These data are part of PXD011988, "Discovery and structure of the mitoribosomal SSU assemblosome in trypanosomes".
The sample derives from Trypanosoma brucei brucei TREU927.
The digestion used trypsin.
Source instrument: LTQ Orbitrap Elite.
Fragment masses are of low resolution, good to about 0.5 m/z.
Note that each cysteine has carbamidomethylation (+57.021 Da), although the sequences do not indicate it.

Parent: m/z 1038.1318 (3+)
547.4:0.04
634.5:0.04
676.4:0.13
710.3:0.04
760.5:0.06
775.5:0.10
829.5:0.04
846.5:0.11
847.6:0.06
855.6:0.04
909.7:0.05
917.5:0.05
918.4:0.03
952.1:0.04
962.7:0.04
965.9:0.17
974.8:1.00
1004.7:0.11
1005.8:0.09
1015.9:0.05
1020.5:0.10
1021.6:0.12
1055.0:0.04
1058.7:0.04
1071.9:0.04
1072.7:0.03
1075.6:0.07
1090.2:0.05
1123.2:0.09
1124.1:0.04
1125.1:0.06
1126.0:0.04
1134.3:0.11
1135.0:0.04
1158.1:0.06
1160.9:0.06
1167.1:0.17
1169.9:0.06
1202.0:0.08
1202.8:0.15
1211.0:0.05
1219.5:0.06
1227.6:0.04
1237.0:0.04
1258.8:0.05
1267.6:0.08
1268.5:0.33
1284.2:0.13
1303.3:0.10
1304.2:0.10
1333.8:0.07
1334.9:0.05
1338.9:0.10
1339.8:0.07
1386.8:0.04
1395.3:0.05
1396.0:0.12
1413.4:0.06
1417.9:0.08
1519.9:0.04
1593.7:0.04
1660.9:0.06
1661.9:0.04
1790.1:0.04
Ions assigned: y5+ (547.4), y6+ (676.4), y7+ (775.5), y8+ (846.5), y9+ (917.5), y10+ (1004.7), y11+ (1075.6), y14+ (1333.8), y16+ (1519.9), y16++ (760.5), y23++ (1123.2), y25++ (1202.0), y26++ (1267.6), y27++ (1303.3), y28++ (1338.9), y29++ (1395.3), b6+ (710.3), b15+ (1593.7), b19++ (962.7), b21++ (1055.0), b23++ (1134.3), b29++ (1413.4), y8-NH3+ (829.5), y11-NH3+ (1058.7), b23-H2O++ (1125.1), y8+ isotope (847.6), y9+ isotope (918.4), y10+ isotope (1005.8), y14+ isotope (1334.9)
Call: YCLAAMASGGCTHNVGESGNASAAVETGTLR
Reliability: 0.99
Other contenders: none
Modifications: only the fixed ones
Molecular formula: C125H202N40O47S3
Precursor mass error: -2.3 ppm
Intensity explained: 35%
Measured neutral mass: 3111.374 Da